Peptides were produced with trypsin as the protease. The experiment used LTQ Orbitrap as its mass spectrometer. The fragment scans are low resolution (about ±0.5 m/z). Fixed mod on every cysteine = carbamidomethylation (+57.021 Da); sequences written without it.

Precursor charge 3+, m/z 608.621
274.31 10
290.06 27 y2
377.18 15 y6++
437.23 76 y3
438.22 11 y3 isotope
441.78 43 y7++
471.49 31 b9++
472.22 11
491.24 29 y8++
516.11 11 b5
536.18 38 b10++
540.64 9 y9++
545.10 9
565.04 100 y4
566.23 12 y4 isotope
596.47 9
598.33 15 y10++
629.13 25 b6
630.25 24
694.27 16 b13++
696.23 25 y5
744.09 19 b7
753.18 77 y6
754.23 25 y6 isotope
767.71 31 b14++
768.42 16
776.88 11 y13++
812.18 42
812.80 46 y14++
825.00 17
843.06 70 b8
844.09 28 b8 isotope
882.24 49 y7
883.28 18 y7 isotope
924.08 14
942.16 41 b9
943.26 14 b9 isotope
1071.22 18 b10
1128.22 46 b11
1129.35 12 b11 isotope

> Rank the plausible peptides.
SLADELDVVEGMQFDR
Est. probability: 99%

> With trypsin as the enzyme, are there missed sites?
Zero missed sites.

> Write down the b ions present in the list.
b5, b6, b7, b8, b9, b10, b11, b13 and b14.

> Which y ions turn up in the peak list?
y2, y3, y4, y5, y6, y7, y8, y9, y10, y13 and y14.